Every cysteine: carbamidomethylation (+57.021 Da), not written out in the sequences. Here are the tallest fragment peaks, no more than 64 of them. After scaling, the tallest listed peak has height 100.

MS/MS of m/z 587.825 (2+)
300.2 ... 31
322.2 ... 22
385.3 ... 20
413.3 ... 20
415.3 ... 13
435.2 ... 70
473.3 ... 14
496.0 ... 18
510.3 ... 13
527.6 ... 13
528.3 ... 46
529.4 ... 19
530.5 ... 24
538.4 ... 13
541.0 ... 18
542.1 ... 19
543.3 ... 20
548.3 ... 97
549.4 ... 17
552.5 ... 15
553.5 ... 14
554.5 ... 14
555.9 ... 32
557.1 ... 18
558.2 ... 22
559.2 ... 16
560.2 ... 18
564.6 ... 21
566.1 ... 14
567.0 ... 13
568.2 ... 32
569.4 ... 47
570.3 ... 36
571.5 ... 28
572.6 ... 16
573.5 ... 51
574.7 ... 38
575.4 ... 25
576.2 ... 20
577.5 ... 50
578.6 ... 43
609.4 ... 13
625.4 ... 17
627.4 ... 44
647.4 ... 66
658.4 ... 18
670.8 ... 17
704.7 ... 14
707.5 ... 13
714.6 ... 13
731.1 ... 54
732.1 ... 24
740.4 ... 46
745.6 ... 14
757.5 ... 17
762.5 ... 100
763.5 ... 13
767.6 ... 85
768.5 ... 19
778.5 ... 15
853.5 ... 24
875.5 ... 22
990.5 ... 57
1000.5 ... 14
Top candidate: LADLDVILM(+15.99)R (firm, 99%)
Formula: C51H91N13O16S | Theoretical neutral mass: 1173.6427 Da | Cleavages seen: 8 of 9 | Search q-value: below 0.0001 | Order not fixed by the main ion series: L1-A2
Peak assignments:
300.2 ... 31 b3
322.2 ... 22 y2
385.3 ... 20 a4
413.3 ... 20 b4
415.3 ... 13 n/a
435.2 ... 70 y3
473.3 ... 14 n/a
496.0 ... 18 y8^2
510.3 ... 13 b5-18
527.6 ... 13 n/a
528.3 ... 46 b5
529.4 ... 19 b5 iso1
530.5 ... 24 n/a
538.4 ... 13 n/a
541.0 ... 18 n/a
542.1 ... 19 n/a
543.3 ... 20 n/a
548.3 ... 97 y4
549.4 ... 17 y4 iso1
552.5 ... 15 n/a
553.5 ... 14 n/a
554.5 ... 14 n/a
555.9 ... 32 n/a
557.1 ... 18 n/a
558.2 ... 22 n/a
559.2 ... 16 n/a
560.2 ... 18 n/a
564.6 ... 21 n/a
566.1 ... 14 n/a
567.0 ... 13 n/a
568.2 ... 32 n/a
569.4 ... 47 n/a
570.3 ... 36 n/a
571.5 ... 28 n/a
572.6 ... 16 n/a
573.5 ... 51 n/a
574.7 ... 38 n/a
575.4 ... 25 n/a
576.2 ... 20 n/a
577.5 ... 50 n/a
578.6 ... 43 n/a
609.4 ... 13 b6-18
625.4 ... 17 n/a
627.4 ... 44 b6
647.4 ... 66 y5
658.4 ... 18 n/a
670.8 ... 17 n/a
704.7 ... 14 n/a
707.5 ... 13 n/a
714.6 ... 13 n/a
731.1 ... 54 n/a
732.1 ... 24 n/a
740.4 ... 46 b7
745.6 ... 14 n/a
757.5 ... 17 n/a
762.5 ... 100 y6
763.5 ... 13 y6 iso1
767.6 ... 85 n/a
768.5 ... 19 n/a
778.5 ... 15 n/a
853.5 ... 24 b8
875.5 ... 22 y7
990.5 ... 57 y8
1000.5 ... 14 b9

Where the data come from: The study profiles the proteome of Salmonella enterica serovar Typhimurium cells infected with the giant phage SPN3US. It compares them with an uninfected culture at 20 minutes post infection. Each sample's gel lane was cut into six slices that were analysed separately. Protein cleavage by trypsin. The experiment used LTQ Orbitrap Velos as its mass spectrometer. Fragments were measured at unit resolution, so match them within 0.5 m/z.